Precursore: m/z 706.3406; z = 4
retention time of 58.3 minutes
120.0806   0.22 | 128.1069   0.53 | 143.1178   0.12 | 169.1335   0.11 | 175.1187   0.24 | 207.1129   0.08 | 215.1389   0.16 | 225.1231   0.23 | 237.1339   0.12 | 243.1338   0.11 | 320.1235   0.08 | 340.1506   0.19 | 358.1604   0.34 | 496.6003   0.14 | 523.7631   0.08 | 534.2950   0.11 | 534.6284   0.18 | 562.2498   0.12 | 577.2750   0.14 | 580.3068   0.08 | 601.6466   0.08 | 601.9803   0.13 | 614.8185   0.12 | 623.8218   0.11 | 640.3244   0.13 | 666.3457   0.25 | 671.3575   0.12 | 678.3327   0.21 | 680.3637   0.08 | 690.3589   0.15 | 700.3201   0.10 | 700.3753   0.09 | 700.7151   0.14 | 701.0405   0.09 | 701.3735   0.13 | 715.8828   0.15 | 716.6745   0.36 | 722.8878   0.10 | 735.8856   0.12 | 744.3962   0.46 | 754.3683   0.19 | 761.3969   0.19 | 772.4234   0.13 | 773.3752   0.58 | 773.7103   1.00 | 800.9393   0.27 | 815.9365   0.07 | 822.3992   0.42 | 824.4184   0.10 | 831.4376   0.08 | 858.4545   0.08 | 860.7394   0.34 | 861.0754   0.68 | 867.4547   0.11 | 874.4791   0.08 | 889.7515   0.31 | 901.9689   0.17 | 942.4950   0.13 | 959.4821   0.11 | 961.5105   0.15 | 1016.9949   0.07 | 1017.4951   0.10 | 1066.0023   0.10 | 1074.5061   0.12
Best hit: (ac)-LSDFGLDDDSDLPEFNRFPPATRR
Est. probability: 85%
Competing matches: something else (prob. 15%)
Modified residues: acetylation on the N-terminus | Precursor error: +0.9 ppm | Intensity explained: 71% | Bonds covered: 13 of 23 | Protein's organism: Caenorhabditis elegans | Precursor neutral mass: 2821.333 Da | Stretches of unproven order: P13-R23
Fragment matches: 120.08 -> imm. F, 128.11 -> a1, 175.12 -> y1, 215.14 -> a2, 225.12 -> b2-H2O, 243.13 -> b2, 320.12 -> int(DFG), 340.15 -> b3-H2O, 358.16 -> b3, 496.60 -> y12^3, 534.30 -> y13^3, 534.63 -> y13^3+i, 562.25 -> b5, 601.65 -> y15^3, 601.98 -> y15^3+i, 678.33 -> y17^3, 716.67 -> y18^3, 735.89 -> y12-NH3^2, 744.40 -> y12^2, 754.37 -> y19^3, 773.38 -> y20^3, 773.71 -> y20^3+i, 800.94 -> y13^2, 822.40 -> y21^3, 858.45 -> y14^2, 860.74 -> y22^3, 861.08 -> y22^3+i, 889.75 -> y23^3, 901.97 -> y15^2, 959.48 -> y16^2, 1016.99 -> y17^2, 1017.50 -> y17^2+i, 1066.00 -> y18-NH3^2, 1074.51 -> y18^2

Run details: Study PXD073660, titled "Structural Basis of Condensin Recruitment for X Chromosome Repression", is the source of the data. Species sampled: Caenorhabditis elegans. The study asks how the C. elegans dosage compensation condensin IDC is recruited to the X chromosomes and identifies SDC-3 as an adaptor binding the DPY-27 elbow. Purified recombinant condensin IDC subcomplexes and SDC-3 fragments were cross-linked with BS3 and analysed by cross-linking mass spectrometry to support cryo-EM structural modelling. Sample details: treatment: BS3 cross-linking; dose: 0.5 mM BS3; extract: in-gel trypsin digest of cross-linked bands. Protein cleavage by trypsin. Instrument | Orbitrap Ascend.